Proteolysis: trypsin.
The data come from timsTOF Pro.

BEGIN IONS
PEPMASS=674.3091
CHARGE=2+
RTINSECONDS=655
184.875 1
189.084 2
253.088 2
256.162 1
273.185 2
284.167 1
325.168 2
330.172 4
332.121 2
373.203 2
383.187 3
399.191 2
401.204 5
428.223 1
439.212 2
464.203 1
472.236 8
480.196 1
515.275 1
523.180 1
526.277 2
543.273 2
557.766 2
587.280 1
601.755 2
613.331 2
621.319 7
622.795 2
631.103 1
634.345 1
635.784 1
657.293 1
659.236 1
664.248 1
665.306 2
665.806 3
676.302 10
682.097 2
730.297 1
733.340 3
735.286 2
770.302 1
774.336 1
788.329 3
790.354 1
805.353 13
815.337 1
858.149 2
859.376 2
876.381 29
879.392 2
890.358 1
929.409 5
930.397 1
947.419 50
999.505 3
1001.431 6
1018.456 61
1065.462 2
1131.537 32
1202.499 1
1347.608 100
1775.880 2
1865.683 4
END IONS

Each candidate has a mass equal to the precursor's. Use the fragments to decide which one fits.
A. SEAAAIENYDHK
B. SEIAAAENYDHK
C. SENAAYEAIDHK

B, peptide SEIAAAENYDHK.

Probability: 99%
Fragment annotation: a2 (189.084); internal IAA (256.162); y2 (284.167); b3 (330.172); b4-18 (383.187); y3 (399.191); b4 (401.204); b5 (472.236); b6 (543.273); y10-17^2+ (557.766); precursor-18^2+ (665.306); precursor-17^2+ (665.806); y5 (676.302); y6-17 (788.329); y6 (805.353); y7 (876.381); y8-18 (929.409); y8-17 (930.397); y8 (947.419); y9-17 (1001.431); y9 (1018.456); y10 (1131.537); precursor (1347.608)